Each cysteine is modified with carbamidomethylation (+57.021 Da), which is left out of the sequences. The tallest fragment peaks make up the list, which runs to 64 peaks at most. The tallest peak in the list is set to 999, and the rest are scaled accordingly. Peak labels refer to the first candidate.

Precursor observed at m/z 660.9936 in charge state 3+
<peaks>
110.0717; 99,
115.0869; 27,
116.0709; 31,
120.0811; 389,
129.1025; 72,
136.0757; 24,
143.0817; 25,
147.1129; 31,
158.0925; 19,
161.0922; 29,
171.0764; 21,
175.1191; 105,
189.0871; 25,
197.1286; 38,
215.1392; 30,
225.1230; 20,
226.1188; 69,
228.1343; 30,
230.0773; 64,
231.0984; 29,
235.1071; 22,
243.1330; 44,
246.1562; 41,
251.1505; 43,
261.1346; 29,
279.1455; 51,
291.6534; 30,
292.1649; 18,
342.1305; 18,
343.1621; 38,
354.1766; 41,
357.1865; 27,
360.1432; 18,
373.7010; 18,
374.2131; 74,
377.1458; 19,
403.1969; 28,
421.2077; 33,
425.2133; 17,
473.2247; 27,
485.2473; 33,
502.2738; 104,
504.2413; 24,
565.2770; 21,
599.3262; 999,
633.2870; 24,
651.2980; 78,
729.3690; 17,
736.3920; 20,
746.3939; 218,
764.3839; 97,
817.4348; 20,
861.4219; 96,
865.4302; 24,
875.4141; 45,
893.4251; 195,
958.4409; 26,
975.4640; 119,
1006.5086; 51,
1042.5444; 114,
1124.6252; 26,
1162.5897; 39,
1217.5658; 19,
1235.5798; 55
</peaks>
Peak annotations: 175.12 y1 +R | 246.16 y2 +A | 374.21 y3 +Q | 502.27 y4 +Q | 599.33 y5 +P | 746.39 y6 +F | 373.70 y6²⁺ | 861.42 y7 +D | 975.46 y8 +N | 292.16 b2 +KY | 421.21 b3 +E | 651.30 b5 +TE | 764.38 b6 +L | 893.43 b7 +E | 1006.51 b8 +I | 1235.58 b10 +ND | 158.09 y1-NH3 | 357.19 y3-NH3 | 485.25 y4-NH3 | 291.65 y5-NH3²⁺ | 729.37 y6-NH3 | 958.44 y8-NH3 | 403.20 b3-H2O | 504.24 b4-H2O | 633.29 b5-H2O | 875.41 b7-H2O | 1217.57 b10-H2O | 736.39 a6 | 865.43 a7 | 215.14 EL-CO internal | 225.12 EL-H2O internal | 226.12 PQ internal | 228.13 IN internal | 230.08 ND internal | 231.10 ET internal | 243.13 EL internal | 342.13 ETE-H2O internal | 343.16 IND internal | 354.18 PQQ internal | 360.14 ETE internal | 377.15 NDF internal | 425.21 PQQA internal | 473.22 ETEL internal | 120.08 imm(F) | 136.08 imm(Y)
Putative peptide: KYETELEINDFPQQAR
Est. probability: 99%
Alternatives: none
Molecular formula: C87H133N23O30 | Precursor mass error: +0.1 ppm | Backbone bonds with an ion: 13 of 15 | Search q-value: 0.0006 | Measured neutral mass: 1979.959 Da

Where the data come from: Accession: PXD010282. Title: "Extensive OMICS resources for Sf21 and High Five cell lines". The study's record names Spodoptera frugiperda and Trichoplusia ni. Recorded for this sample: strain: Sf21; material: cells; extract: tryptic peptides, high pH reversed-phase prefractionated; method: MaxQuant Andromeda peak list, HCD FTMS. Digestion enzyme: trypsin. Fragments with a clear isotope pattern were recalculated as singly charged ions.